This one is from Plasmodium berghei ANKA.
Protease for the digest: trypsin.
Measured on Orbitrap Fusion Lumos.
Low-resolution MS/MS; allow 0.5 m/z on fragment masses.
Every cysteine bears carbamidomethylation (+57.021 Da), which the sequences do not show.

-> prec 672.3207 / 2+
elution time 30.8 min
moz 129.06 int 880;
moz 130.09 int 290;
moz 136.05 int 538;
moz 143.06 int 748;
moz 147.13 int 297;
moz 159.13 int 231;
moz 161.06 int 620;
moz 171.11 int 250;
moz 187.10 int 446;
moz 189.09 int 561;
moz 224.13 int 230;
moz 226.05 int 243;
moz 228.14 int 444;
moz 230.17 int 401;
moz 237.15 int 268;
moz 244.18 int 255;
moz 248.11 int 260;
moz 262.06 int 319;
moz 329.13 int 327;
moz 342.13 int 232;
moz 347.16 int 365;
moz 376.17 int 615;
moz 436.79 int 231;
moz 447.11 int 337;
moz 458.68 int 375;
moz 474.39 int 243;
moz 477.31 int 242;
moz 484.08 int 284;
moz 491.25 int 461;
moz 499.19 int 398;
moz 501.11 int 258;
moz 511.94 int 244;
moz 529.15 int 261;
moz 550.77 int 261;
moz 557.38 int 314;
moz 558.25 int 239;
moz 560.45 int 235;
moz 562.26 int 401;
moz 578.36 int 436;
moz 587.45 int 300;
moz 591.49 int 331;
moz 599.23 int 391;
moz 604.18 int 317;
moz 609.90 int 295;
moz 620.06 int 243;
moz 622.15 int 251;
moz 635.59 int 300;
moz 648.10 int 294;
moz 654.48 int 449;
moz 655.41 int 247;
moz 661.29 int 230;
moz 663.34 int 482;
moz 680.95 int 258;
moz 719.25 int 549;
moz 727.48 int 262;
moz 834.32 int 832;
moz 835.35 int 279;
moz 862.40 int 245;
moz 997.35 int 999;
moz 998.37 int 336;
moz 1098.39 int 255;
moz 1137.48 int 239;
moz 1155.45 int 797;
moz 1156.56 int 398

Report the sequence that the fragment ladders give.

The precursor ion (m/z 672.3207, charge 2+) has a neutral mass of 1342.627 Da.

Stepping through the y ions from the C-terminus, beginning from water plus a proton (19.018):
y1 147.13: +128.11 = K/Q
y2 248.11: +100.98 = T
y3 376.17: +128.06 = K/Q
y4 491.25: +115.08 = D
y5 604.18: +112.93 = L/I
y6 719.25: +115.07 = D
y7 834.32: +115.07 = D
y8 997.35: +163.03 = Y
y9 1098.39: +101.04 = T
y10 1155.45: +57.06 = G
Subtracting the last y ion from MH+: 188.18 = a gap that could be G + M, or S + T

b ladder, starting at 1.007 for a proton, read from the N-terminus:
b2 189.09: +188.08 = a gap that could be G + M, or S + T
b4 347.16: +158.07 = a gap that could be A + S, or G + T

From these steps alone: [188.08 Da]GTYDDLD(K/Q)T(K/Q). Mass does not tell L from I, so L stands for either.

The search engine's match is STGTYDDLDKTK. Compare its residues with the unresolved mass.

Gap 188.08 -> ST (188.080)
The peptide's calculated mass is 1342.625 Da.

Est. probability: 99%
Ions assigned: 129.06 = y1-H2O | 136.05 = imm Y | 147.13 = y1 | 161.06 = a2 | 171.11 = b2-H2O | 189.09 = b2 | 248.11 = y2 | 329.13 = b4-H2O | 347.16 = b4 | 376.17 = y3 | 491.25 = y4 | 499.19 = y8²⁺ | 578.36 = y10²⁺ | 599.23 = b11²⁺ | 604.18 = y5 | 663.34 = precursor-H2O²⁺ | 719.25 = y6 | 834.32 = y7 | 835.35 = y7+i | 997.35 = y8 | 998.37 = y8+i | 1098.39 = y9 | 1137.48 = y10-H2O | 1155.45 = y10 | 1156.56 = y10+i